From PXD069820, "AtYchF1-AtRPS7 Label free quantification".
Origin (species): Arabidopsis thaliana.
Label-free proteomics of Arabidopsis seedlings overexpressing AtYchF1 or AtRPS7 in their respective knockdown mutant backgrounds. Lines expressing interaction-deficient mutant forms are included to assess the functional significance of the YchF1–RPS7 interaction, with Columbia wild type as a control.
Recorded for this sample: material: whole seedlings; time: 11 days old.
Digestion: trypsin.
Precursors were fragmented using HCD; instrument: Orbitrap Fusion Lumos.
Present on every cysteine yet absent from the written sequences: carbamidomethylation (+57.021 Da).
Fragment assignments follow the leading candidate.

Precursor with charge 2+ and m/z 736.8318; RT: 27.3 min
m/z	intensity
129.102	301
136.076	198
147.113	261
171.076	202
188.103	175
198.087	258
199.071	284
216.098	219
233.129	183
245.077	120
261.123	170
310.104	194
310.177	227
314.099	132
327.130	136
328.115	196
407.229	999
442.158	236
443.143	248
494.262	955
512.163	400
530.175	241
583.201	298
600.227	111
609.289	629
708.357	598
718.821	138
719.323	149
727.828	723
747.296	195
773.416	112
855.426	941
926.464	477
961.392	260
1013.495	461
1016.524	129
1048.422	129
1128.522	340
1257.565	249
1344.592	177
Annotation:
- y1, 147.113
- y2, 310.177
- y3, 407.229
- y4, 494.262
- y5, 609.289
- y6, 708.357
- y7, 855.426
- y8, 926.464
- y9, 1013.495
- y10, 1128.522
- y11, 1257.565
- y12, 1344.592
- b2, 216.098
- y1-H2O, 129.102
- b2-H2O, 198.087
- b2-NH3, 199.071
- b3-H2O, 327.130
- b3-NH3, 328.115
- b4-H2O, 442.158
- b4-NH3, 443.143
- b5-NH3, 530.175
- b6-H2O, 600.227
- b7-H2O, 747.296
- b9-H2O, 961.392
- b10-H2O, 1048.422
- a2, 188.103
- precursor-H2O²⁺, 727.828
- internal-PY-CO, 233.129
- internal-ED, 245.077
- internal-PY, 261.123
- imm. Y, 136.076
ID: QSEDSAFVDSPYK [0.99]
PTMs: none
Elemental formula: C64H93N15O25
Calculated mass: 1471.6467 Da
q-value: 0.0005
Neutral mass: 1471.649 Da
Order taken from the database: none